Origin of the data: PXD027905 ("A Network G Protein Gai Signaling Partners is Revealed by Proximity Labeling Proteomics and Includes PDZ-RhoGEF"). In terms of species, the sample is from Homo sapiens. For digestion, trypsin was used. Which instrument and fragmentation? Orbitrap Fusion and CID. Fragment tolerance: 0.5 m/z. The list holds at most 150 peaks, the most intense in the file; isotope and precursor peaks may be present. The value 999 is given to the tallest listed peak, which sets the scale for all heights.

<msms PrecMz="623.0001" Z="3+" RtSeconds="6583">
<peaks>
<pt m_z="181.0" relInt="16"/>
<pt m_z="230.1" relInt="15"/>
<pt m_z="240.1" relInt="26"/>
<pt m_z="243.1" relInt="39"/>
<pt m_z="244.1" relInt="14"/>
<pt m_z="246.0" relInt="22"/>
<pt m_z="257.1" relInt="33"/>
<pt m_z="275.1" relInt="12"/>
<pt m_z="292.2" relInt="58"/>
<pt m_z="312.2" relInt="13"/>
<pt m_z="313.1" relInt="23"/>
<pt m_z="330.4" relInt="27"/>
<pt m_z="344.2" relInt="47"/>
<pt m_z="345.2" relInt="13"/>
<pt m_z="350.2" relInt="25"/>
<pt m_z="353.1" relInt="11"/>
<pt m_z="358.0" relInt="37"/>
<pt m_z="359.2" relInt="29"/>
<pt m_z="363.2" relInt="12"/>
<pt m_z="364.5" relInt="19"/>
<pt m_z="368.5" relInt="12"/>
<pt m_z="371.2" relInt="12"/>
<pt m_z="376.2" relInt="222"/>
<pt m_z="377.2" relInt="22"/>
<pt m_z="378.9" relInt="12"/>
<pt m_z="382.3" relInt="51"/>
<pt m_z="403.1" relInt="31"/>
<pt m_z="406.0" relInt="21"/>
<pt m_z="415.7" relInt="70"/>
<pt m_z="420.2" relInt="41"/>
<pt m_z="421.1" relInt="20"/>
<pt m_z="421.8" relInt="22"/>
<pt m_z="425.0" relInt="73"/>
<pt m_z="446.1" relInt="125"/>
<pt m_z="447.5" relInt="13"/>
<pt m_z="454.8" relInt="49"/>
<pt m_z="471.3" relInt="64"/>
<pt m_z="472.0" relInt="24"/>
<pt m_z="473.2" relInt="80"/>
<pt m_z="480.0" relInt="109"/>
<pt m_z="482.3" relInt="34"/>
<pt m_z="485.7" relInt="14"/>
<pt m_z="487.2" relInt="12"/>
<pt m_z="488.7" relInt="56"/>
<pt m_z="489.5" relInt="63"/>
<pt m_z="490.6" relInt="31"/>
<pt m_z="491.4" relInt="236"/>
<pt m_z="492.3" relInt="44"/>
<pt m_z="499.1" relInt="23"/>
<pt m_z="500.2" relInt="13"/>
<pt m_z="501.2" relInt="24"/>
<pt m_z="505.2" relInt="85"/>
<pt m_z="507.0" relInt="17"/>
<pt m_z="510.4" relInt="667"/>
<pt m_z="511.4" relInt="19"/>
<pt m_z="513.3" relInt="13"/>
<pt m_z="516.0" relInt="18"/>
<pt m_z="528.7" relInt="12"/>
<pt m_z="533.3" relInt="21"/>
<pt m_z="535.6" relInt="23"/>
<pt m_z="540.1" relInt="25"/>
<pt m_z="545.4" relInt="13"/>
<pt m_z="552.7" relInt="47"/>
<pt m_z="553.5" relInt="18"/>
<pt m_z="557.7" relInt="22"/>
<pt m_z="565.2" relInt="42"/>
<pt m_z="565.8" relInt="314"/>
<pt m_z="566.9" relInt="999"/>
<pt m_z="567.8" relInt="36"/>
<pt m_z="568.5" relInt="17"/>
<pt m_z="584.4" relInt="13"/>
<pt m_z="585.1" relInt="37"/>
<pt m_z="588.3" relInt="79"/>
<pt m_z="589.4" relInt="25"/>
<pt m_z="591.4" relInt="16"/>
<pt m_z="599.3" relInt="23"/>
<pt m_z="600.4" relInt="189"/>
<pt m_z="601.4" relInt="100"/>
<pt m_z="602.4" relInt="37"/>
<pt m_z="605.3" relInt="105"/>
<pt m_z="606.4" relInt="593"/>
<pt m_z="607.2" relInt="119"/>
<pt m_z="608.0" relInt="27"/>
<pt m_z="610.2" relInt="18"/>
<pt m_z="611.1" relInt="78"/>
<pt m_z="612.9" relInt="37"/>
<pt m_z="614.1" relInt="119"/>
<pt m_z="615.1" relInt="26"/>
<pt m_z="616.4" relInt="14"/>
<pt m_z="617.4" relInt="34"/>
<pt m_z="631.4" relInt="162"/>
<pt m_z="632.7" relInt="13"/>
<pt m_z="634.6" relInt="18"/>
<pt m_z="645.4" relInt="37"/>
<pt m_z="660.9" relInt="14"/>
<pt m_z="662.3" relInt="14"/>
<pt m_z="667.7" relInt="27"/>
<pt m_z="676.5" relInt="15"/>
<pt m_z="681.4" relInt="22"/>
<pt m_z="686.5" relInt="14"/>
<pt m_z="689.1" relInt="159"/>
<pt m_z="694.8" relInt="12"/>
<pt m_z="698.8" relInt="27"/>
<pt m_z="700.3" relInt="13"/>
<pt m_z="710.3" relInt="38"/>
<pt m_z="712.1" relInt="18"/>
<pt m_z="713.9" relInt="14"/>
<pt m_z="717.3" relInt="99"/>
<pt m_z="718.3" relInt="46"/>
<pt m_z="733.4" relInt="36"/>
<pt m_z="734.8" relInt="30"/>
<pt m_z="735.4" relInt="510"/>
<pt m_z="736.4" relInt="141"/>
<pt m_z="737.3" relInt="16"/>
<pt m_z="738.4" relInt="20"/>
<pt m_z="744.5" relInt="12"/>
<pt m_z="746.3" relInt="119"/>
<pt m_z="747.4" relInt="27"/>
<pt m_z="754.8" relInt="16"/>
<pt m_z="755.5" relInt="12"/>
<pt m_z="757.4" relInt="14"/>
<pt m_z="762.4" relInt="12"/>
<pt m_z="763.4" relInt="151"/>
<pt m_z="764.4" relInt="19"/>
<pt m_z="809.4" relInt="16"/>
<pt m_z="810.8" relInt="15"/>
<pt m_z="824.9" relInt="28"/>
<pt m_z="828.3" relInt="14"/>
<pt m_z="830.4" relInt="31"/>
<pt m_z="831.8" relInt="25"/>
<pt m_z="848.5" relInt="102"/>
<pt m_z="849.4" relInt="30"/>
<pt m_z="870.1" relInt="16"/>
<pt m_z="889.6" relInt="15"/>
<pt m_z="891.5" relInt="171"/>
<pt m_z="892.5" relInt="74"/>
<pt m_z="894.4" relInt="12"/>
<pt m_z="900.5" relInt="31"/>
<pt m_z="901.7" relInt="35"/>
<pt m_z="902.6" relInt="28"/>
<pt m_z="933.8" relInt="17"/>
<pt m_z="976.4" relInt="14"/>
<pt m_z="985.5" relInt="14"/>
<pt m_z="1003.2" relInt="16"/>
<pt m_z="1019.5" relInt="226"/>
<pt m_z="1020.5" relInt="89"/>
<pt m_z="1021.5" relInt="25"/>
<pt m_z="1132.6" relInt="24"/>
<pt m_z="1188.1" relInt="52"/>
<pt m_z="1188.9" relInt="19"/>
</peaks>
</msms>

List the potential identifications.
  (+229.16)-QLEYQQLEDDK(+229.16) [0.99]

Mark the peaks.
376.2 (y1); 491.4 (y2); 606.4 (y3); 735.4 (y4); 848.5 (y5); 698.8 (y9^2); 471.3 (b2); 600.4 (b3); 763.4 (b4); 891.5 (b5); 446.1 (b5^2); 1019.5 (b6); 510.4 (b6^2); 1132.6 (b7); 566.9 (b7^2); 631.4 (b8^2); 689.1 (b9^2); 473.2 (y2-18); 588.3 (y3-18); 717.3 (y4-18); 480.0 (y6-18^2); 746.3 (b10^2 or y10-18^2); 377.2 (y1 iso1); 492.3 (y2 iso1); 601.4 (b3 iso1); 607.2 (y3 iso1); 718.3 (y4-18 iso1); 736.4 (y4 iso1); 764.4 (b4 iso1); 849.4 (y5 iso1); 892.5 (b5 iso1); 1020.5 (b6 iso1)

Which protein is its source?
Band 4.1-like protein 3 (EPB41L3, Q9Y2J2), residues 76 to 86.

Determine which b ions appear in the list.
b2, b3, b4, b5, b6, b7, b8 and b9.

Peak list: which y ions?
y1, y2, y3, y4, y5 and y9.

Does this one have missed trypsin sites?
No.